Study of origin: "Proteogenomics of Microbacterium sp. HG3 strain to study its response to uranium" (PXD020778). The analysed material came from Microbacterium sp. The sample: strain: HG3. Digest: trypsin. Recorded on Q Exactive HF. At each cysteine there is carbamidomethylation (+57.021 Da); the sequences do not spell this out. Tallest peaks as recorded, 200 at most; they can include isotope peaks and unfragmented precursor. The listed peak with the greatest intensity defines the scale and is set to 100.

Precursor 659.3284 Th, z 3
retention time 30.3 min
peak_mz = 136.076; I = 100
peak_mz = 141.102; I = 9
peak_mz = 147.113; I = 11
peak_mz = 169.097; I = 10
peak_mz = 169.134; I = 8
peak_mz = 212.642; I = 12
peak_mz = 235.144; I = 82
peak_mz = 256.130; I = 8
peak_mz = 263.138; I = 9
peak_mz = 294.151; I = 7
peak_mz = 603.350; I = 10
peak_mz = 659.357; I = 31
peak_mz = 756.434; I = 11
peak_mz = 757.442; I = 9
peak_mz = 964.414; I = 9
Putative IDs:
1) YVM(ox)NDVDRHGGIPVIM(ox)K - 0.45
2) YVM(ox)NDVDRHGGIPVLM(ox)K - 0.45
Mass alone cannot separate the I and L versions.
Observed mass: 1974.963 Da
Matched peaks under the best match:
ion	m/z
imm. Y	136.08
y1	147.11
a2	235.14
b2	263.14
y2	294.15
y5	603.35
y7-17	756.43
y7-17 13C	757.44